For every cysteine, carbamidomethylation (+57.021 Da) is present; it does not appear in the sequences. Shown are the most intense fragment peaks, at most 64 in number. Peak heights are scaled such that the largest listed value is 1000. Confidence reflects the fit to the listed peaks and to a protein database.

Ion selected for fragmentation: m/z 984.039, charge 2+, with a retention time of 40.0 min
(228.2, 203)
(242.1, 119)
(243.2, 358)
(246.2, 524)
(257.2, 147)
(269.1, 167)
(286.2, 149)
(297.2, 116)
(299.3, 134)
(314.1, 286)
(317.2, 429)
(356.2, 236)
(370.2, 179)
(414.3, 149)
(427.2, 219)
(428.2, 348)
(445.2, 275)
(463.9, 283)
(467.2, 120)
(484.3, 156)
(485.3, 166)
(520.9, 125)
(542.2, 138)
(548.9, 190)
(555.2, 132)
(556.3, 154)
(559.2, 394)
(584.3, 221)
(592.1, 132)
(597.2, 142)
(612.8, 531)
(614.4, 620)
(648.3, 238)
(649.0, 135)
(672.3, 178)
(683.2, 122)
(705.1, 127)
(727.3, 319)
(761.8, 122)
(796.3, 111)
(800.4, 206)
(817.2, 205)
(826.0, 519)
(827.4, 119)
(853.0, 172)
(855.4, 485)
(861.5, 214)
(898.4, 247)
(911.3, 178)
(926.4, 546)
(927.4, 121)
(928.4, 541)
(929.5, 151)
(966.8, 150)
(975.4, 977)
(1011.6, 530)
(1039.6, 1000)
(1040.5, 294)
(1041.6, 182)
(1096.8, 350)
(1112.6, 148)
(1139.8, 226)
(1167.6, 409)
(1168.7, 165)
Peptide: ERGAAEIQAIGAGALNQAVK
Estimated probability: 99%
Mods: none; Monoisotopic mass: 1966.0596 Da; Bond coverage: 15 of 19; Protein match: Stage V sporulation protein S (spoVS, P45693); Protein positions: 25-44; Species: Bacillus subtilis; Precursor neutral mass: 1966.063 Da; Order taken from the database: E1-R2, G3-A4, G11-A12, V19-K20
Annotated peaks: 246.2: y2; 317.2: y3; 445.2: y4; 559.2: y5; 672.3: y6; 800.4: y8; 928.4: y10; 1041.6: y11; 1112.6: y12; 286.2: b2; 414.3: b4; 485.3: b5; 614.4: b6; 727.3: b7; 855.4: b8; 926.4: b9; 1039.6: b10; 1167.6: b12; 612.8: b13 2+; 826.0: b17 2+; 228.2: y2-H2O; 299.3: y3-H2O; 427.2: y4-H2O; 269.1: b2-NH3; 467.2: b5-H2O; 597.2: b6-NH3; 827.4: a8; 898.4: a9; 975.4: p-H2O 2+; 927.4: b9 isotope; 929.5: y10 isotope; 1040.5: b10 isotope; 1168.7: b12 isotope

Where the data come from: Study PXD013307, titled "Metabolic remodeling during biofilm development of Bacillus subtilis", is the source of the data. Taxon: Bacillus subtilis subsp. subtilis NCIB 3610 = ATCC 6051 = DSM 10. Sample conditions: strain: NCIB 3610; material: pellicle biofilm cells; time: 32 h. The proteins underwent trypsin digestion. Precursors were fragmented using HCD. Fragment tolerance: 0.5 m/z.